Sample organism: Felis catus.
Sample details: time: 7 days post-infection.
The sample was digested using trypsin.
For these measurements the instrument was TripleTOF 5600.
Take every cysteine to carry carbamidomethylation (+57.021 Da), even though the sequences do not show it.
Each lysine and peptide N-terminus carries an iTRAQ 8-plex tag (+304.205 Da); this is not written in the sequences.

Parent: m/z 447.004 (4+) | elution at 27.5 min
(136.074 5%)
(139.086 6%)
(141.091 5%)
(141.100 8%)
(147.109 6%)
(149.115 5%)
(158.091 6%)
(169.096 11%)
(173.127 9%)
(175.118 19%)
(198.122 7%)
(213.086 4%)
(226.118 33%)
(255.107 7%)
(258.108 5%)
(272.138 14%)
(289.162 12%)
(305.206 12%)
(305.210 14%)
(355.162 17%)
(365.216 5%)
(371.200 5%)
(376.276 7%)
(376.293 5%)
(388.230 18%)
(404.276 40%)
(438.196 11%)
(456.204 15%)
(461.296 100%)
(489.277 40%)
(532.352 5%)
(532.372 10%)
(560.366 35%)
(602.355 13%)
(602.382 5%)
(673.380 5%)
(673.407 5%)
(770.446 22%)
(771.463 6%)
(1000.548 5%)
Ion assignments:
175.118,y1
289.162,y2
388.230,y3
489.277,y4
602.355,y5
673.407,y6
770.446,y7
1000.548,y9
404.276,b1
461.296,b2
560.366,b3
158.091,y1-NH3
272.138,y2-NH3
371.200,y3-NH3
376.293,a1
532.372,a3
141.100,PA-CO internal
169.096,PA internal
198.122,PQ-CO internal
226.118,PQ internal
258.108,QE internal
355.162,PQE internal
456.204,PQET internal
305.210,whole tag
Suggested sequence: VGVPQETPALTVNR
Reliability: 0.99
Mods: only the fixed ones; Elemental formula: C71[13C]7H133N22[15N]O24; Bonds covered: 11 of 13; Taxon: Felis catus; Measured neutral mass: 1783.987 Da; Order not shown by the fragments: P4-Q5, E6-T7